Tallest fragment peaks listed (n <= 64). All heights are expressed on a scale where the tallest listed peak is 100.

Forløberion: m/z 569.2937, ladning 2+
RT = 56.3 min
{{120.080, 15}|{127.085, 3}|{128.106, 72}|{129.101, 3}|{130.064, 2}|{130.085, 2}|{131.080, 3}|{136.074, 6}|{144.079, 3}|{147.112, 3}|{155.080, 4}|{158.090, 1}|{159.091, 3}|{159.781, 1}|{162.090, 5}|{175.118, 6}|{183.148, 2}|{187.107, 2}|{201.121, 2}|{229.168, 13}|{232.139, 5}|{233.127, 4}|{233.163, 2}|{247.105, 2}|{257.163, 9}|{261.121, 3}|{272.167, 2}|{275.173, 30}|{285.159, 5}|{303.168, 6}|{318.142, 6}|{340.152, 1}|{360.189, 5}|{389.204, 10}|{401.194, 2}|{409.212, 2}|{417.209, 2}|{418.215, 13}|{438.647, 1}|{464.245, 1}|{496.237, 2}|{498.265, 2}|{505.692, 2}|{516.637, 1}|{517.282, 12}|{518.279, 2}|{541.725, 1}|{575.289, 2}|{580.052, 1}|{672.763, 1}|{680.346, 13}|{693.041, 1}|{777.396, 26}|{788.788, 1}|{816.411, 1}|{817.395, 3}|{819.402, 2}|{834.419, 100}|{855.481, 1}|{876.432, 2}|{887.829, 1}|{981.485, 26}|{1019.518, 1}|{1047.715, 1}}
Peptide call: [Carbamyl]-LFGPYVWGR - confident, 99%
Mods: carbamylation on the N-terminus
Molecular formula: C56H76N14O12
Calculated monoisotopic mass: 1136.5767 Da
Error: -3.4 ppm
Backbone bonds with an ion: 8 of 8
Species: Homo sapiens
Precursor neutral mass: 1136.573 Da
Assigned peaks: 175.118 = y(1), 232.139 = y(2), 418.215 = y(3), 517.282 = y(4), 680.346 = y(5), 777.396 = y(6), 389.204 = y(6)^2+, 834.419 = y(7), 981.485 = y(8), 158.090 = y(1)-NH3, 401.194 = y(3)-NH3, 817.395 = y(7)-NH3, 129.101 = a(1), 127.085 = internal-GP-CO, 155.080 = internal-GP, 233.127 = internal-PY-CO, 261.121 = internal-PY, 318.142 = internal-GPY, 360.189 = internal-PYV, 417.209 = internal-GPYV, 120.080 = imm(F), 136.074 = imm(Y), 159.091 = imm(W)

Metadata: Sampled organism(s): Homo sapiens. Digest: trypsin. Frag. method: HCD.